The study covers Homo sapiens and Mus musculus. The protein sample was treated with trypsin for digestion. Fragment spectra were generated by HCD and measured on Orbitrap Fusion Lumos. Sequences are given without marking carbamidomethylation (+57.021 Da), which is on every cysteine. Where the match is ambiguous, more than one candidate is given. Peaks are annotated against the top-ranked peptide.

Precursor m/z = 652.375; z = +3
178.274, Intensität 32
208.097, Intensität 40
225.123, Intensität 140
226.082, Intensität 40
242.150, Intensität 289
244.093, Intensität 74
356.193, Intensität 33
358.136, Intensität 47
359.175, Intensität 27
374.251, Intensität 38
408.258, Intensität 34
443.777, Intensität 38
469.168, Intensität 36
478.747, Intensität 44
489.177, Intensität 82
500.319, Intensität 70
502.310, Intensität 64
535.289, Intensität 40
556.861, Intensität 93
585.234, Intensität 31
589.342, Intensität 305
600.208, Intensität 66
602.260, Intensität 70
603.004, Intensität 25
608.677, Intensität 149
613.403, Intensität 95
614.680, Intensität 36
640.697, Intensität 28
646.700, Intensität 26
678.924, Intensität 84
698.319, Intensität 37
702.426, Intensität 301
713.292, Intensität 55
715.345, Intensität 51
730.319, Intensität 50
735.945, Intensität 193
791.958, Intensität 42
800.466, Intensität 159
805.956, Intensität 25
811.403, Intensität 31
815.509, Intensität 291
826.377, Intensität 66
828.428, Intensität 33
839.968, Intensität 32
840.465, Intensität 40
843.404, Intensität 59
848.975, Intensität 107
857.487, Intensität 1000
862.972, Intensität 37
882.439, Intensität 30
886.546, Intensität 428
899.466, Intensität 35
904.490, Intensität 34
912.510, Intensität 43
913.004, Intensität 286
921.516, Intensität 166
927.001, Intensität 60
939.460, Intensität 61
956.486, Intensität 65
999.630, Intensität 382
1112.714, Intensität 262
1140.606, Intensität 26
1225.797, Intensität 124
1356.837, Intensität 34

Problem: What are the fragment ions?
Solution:
  374.25 y3
  502.31 y4
  589.34 y5
  702.43 y6
  815.51 y7
  408.26 y7²⁺
  886.55 y8
  443.78 y8²⁺
  999.63 y9
  500.32 y9²⁺
  1112.71 y10
  556.86 y10²⁺
  1225.80 y11
  613.40 y11²⁺
  1356.84 y12
  678.92 y12²⁺
  735.95 y13²⁺
  800.47 y14²⁺
  857.49 y15²⁺
  921.52 y16²⁺
  614.68 y16³⁺
  242.15 b2
  356.19 b3
  730.32 b6
  843.40 b7
  956.49 b8
  1140.61 b10
  791.96 y14-NH3²⁺
  848.98 y15-NH3²⁺
  912.51 y16-H2O²⁺
  913.00 y16-NH3²⁺
  225.12 b2-NH3
  713.29 b6-NH3
  826.38 b7-NH3
  939.46 b8-NH3
  646.70 precursor-NH3³⁺
  226.08 int NE-H2O
  244.09 int NE
  358.14 int NEN
  359.18 int NML
  489.18 int NENM

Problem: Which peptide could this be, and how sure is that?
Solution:
#1 IQNENMLLLALLSQARK (high, 99%)